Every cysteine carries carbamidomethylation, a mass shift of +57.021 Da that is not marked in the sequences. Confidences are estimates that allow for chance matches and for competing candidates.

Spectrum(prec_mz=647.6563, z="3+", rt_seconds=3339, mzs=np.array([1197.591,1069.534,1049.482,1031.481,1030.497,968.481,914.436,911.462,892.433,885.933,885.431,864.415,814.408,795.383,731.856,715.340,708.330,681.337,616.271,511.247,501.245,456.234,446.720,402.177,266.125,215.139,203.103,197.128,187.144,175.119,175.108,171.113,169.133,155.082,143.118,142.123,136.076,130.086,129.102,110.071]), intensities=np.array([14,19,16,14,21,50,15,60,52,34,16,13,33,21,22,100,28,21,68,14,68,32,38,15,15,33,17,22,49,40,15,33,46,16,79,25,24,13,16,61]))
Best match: LTTYHQQTGPVVDYYR
Reliability: confident
Alternatives: nothing close
Monoisotopic mass: 1939.9428 Da
Cleavages seen: 12 of 15
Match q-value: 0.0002
Organism: Phaffia rhodozyma
Precursor neutral mass: 1939.947 Da
Interpreted peaks: 110.071 [imm(H)], 136.076 [imm(Y)], 155.082 [internal-GP], 175.108 [internal-TT-CO], 175.119 [y1], 187.144 [a2], 197.128 [b2-H2O], 203.103 [internal-TT], 215.139 [b2], 266.125 [internal-HQ], 402.177 [internal-TYH], 456.234 [y7++], 501.245 [y3], 616.271 [y4], 715.340 [y5], 731.856 [y12++], 814.408 [y6], 911.462 [y7], 914.436 [y15++], 968.481 [y8], 1030.497 [b9], 1069.534 [y9], 1197.591 [y10]

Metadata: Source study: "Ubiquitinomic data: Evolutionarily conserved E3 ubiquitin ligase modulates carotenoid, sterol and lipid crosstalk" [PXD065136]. The sample derives from Phaffia rhodozyma. Experimental condition: strain: CBS 6938; genotype: wild type; material: cells; time: 12 h culture; extract: K-ε-GG ubiquitin remnant peptide enrichment. Peptides were generated by digestion with trypsin. Setup: Q Exactive HF-X, HCD.